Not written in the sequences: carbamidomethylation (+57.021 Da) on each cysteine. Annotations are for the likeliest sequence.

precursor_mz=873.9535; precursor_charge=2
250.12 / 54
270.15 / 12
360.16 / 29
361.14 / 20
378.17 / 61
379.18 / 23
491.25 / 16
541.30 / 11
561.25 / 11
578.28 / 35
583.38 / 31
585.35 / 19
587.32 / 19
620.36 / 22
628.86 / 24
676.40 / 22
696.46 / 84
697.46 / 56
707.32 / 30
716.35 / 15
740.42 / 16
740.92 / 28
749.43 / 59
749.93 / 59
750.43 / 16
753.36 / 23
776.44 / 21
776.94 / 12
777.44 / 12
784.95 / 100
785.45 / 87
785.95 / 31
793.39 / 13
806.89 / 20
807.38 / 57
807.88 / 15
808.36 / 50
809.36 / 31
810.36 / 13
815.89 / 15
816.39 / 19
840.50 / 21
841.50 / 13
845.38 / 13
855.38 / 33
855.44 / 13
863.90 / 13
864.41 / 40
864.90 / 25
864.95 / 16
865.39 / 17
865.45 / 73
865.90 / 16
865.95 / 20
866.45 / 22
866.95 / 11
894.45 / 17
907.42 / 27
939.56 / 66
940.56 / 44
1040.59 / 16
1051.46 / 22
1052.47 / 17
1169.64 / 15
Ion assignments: y(2) = 250.12, y(3) = 378.17, y(4) = 491.25, y(5) = 578.28, y(6) = 707.32, y(8) = 907.42, y(10) = 1051.46, b(5) = 583.38, b(6) = 696.46, b(7) = 753.36, b(8) = 840.50, b(9) = 939.56, b(10) = 1040.59, b(11) = 1169.64, b(11) 2+ = 585.35, b(12) 2+ = 628.86, b(14) 2+ = 749.43, b(15) 2+ = 784.95, y(3)-H2O = 360.16, y(5)-NH3 = 561.25, parent-H2O 2+ = 865.45, b(8) 13C = 841.50, b(9) 13C = 940.56, y(10) 13C = 1052.47
First choice: LKVNQIGSVTESIQAC (prob. 50%); else LKVNQIGSVTESLQAC (prob. 50%)
Mass alone cannot separate the I and L versions.
Neutral mass: 1745.892 Da

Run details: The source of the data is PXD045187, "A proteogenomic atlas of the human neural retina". The sample derives from Homo sapiens. The digest was prepared with chymotrypsin. MS/MS acquired on timsTOF Pro 2. Fragment m/z values are accurate only to about 0.5.